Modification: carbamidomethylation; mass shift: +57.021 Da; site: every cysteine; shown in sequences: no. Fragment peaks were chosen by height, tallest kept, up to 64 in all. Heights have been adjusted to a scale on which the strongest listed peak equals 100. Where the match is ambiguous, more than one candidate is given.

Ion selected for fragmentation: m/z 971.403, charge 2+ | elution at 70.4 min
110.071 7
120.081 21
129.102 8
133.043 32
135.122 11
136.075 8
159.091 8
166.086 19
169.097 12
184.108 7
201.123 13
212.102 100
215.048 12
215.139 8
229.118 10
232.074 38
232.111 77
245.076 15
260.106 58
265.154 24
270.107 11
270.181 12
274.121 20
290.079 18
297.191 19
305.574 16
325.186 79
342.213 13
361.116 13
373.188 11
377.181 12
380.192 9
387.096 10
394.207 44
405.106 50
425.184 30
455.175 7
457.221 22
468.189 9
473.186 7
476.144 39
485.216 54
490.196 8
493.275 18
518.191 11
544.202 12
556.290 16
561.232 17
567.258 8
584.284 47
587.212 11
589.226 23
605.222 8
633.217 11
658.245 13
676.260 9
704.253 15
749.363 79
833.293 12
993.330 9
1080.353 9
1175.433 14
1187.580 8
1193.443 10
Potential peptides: {"ACEDIDECSLPNICVF": "99%"}
Modified residues: only the fixed ones | Formula: C80H124N20O30S3 | Monoisotopic mass: 1940.7954 Da | Explained intensity: 51% | Bond coverage: 12 of 15 | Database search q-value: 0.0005 | Order not fixed by the main ion series: A1-C2, P11-I13
Peak annotations: 120.081 F immonium; 133.043 C(cam) immonium; 166.086 y1; 232.074 b2; 265.154 y2; 325.186 int. LPN; 361.116 b3; 373.188 int. ICV; 387.096 int. CED-H2O; 405.106 int. CED; 425.184 y3; 473.186 int. EDID; 476.144 b4; 485.216 int. PNIC; 490.196 int. ECSL; 518.191 int. CEDI; 561.232 a5; 584.284 int. PNICV; 589.226 b5; 676.260 a6; 704.253 b6; 749.363 y6; 833.293 b7; 993.330 b8; 1080.353 b9; 1175.433 b10-H2O; 1193.443 b10

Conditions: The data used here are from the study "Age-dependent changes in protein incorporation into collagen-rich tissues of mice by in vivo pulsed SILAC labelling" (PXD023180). The sample derives from Mus musculus. Experimental condition: treatment: pulsed SILAC heavy lysine diet. Proteolysis: trypsin. Acquired with HCD fragmentation.